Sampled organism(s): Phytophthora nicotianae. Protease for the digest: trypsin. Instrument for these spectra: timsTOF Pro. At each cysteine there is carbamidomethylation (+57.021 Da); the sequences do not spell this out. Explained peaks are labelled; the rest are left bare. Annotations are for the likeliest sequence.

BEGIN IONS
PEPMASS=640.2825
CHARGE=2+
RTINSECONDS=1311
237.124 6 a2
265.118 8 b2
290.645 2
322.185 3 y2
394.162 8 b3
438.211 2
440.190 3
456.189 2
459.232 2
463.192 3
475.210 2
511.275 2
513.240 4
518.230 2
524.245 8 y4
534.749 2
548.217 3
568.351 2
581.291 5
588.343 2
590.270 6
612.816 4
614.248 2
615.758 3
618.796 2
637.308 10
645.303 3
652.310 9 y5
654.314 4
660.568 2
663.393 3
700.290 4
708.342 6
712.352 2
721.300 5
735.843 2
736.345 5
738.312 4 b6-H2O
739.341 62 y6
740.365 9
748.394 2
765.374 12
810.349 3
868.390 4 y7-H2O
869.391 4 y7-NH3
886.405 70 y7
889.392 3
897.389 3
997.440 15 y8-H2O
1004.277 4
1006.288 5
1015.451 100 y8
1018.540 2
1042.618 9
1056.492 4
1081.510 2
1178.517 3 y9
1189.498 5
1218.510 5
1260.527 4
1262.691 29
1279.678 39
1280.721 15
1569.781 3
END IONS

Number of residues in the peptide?
It has 10 residues.

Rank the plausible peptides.
TYEFSQSDFR
Estimated probability: 99%

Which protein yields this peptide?
Dynein heavy chain, cytoplasmic (L917_18307, W2K9T5), residues 4255 to 4264; number of other genes with the same peptide: 4.